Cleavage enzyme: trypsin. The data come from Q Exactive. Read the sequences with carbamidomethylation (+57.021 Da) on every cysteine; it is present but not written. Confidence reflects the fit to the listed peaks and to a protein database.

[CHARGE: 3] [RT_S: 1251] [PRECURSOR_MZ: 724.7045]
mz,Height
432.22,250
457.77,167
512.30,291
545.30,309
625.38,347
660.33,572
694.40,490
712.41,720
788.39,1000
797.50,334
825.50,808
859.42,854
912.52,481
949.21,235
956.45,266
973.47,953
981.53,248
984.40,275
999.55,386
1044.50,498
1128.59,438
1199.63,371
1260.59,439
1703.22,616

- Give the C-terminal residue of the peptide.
  Arginine, i.e. R.

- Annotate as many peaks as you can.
  432.22 = y3 +EQR; 545.30 = y4 +I; 660.33 = y5 +D; 788.39 = y6 +Q; 859.42 = y7 +A; 973.47 = y8 +N; 1044.50 = y9 +A; 1260.59 = y11 +SE; 512.30 = b4; 625.38 = b5 +L; 712.41 = b6 +S; 825.50 = b7 +I; 912.52 = b8 +S; 999.55 = b9 +S; 1128.59 = b10 +E; 1199.63 = b11 +A; 956.45 = y8-17; 694.40 = b6-18

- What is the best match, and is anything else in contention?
  RLNQLSISSEANAQDIEQR
P(correct): 0.99

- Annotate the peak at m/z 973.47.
  m/z 973.47, ion y8, the last 8 residues (NAQDIEQR), charge 1+.

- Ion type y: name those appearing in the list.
  y3, y4, y5, y6, y7, y8, y9 and y11.

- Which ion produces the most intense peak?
  m/z 788.39: y6, the last 6 residues (QDIEQR), charge 1+.

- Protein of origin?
  DNA topoisomerase (At4g31210, F4JRX3), residues 693 to 711; number of other genes with the same peptide: 4.